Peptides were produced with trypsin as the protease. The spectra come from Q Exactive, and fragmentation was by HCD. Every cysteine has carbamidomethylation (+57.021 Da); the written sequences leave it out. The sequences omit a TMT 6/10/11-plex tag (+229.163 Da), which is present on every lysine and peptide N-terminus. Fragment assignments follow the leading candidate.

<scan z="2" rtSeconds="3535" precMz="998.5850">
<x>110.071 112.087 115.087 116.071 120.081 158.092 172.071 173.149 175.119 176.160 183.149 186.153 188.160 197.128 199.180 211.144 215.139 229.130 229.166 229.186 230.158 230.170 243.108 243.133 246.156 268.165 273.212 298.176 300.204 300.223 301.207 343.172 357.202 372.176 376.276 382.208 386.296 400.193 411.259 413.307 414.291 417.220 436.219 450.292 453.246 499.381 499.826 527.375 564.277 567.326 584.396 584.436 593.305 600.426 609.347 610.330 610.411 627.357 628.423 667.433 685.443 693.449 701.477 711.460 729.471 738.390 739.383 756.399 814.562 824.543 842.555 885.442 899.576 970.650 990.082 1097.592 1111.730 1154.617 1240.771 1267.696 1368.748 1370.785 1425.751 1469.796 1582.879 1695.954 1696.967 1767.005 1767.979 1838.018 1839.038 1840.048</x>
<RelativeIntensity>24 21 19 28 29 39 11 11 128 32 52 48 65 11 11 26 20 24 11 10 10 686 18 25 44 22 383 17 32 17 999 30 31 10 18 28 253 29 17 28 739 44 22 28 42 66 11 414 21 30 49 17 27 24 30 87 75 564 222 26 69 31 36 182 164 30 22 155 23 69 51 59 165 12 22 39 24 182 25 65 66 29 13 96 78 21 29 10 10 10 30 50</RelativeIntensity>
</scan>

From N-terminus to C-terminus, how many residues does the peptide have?
17 residues in total.

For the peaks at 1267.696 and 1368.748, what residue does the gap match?
A residue mass of 101.048, that of threonine (T), matches the observed gap of 101.052.

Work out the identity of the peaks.
175.119 [y1]; 246.156 [y2]; 417.220 [y4]; 627.357 [y6]; 756.399 [y7]; 885.442 [y8]; 1097.592 [y10]; 1154.617 [y11]; 1267.696 [y12]; 1368.748 [y13]; 1469.796 [y14]; 1582.879 [y15]; 1695.954 [y16]; 301.207 [b1]; 414.291 [b2]; 527.375 [b3]; 628.423 [b4]; 729.471 [b5]; 842.555 [b6]; 899.576 [b7]; 1111.730 [b9]; 1240.771 [b10]; 158.092 [y1-NH3]; 229.130 [y2-NH3]; 343.172 [y3-NH3]; 400.193 [y4-NH3]; 610.330 [y6-NH3]; 738.390 [y7-H2O]; 610.411 [b4-H2O]; 711.460 [b5-H2O]; 824.543 [b6-H2O]; 273.212 [a1]; 386.296 [a2]; 499.381 [a3]; 600.426 [a4]; 701.477 [a5]; 814.562 [a6]; 172.071 [internal GN]; 183.149 [internal PL-CO]; 197.128 [internal LT-H2O]; 211.144 [internal PL]; 215.139 [internal LT]; 243.108 [internal GNA]; 243.133 [internal LE]; 268.165 [internal PLG]; 372.176 [internal LEE]; 382.208 [internal PLGN]; 453.246 [internal PLGNA]; 112.087 [Imm-R-NH3]; 230.170 [whole tag]; 1696.967 [y16 M+1]

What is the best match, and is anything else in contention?
AILTTIGVLEEPLGNAR
Confidence in the match: secure

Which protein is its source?
Serine/threonine-protein phosphatase 6 regulatory subunit 2 (Ppp6r2, Q8R3Q2), residues 327 to 343.

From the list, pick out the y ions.
y1, y2, y4, y6, y7, y8, y10, y11, y12, y13, y14, y15 and y16.